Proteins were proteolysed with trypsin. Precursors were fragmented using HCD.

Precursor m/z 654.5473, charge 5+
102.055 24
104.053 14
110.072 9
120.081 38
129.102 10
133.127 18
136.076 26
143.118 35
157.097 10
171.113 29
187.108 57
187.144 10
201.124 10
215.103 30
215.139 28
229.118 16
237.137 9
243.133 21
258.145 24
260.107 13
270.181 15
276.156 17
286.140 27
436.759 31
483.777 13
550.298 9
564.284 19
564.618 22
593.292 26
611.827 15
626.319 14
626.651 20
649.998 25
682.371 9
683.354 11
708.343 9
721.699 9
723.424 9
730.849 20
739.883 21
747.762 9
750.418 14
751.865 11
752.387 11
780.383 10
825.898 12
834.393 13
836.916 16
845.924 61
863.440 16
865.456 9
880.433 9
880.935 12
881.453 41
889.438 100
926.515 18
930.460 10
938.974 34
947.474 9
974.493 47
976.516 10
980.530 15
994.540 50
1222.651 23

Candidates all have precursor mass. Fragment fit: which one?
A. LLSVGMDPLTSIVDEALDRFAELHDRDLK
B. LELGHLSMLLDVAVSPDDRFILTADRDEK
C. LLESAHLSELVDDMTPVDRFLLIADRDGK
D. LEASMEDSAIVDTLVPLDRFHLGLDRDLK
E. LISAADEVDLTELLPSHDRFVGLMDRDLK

LELGHLSMLLDVAVSPDDRFILTADRDEK, listed as B. Matched b and y ions: 1 for A, 20 for B, 0 for C, 1 for D and 0 for E.

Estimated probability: 99%
Identified fragments: 102.055 [immonium E] | 104.053 [immonium M] | 110.072 [immonium H] | 120.081 [immonium F] | 129.102 [y1-H2O] | 143.118 [internal-LG-CO] | 171.113 [internal-LG] | 187.108 [internal-VS] | 201.124 [internal-LS] | 215.103 [internal-DV] | 215.139 [a2] | 229.118 [internal-LD] | 243.133 [b2] | 258.145 [y2-H2O] | 270.181 [internal-VAV] | 276.156 [y2] | 286.140 [internal-DVA] | 550.298 [b5] | 564.284 [y14 3+] | 564.618 [y14 3+ 13C] | 593.292 [y15 3+] | 611.827 [b11 2+] | 626.319 [y16 3+] | 626.651 [y16 3+ 13C] | 649.998 [y17 3+] | 682.371 [y11 2+] | 739.883 [y12 2+] | 750.418 [b7] | 834.393 [y7] | 836.916 [y14-H2O 2+] | 845.924 [y14 2+] | 863.440 [b8-H2O] | 880.433 [y15-H2O 2+] | 880.935 [y15-H2O 2+ 13C] | 881.453 [b8] | 889.438 [y15 2+] | 930.460 [y8-NH3] | 938.974 [y16 2+] | 947.474 [y8] | 974.493 [y17 2+] | 994.540 [b9] | 1222.651 [b11]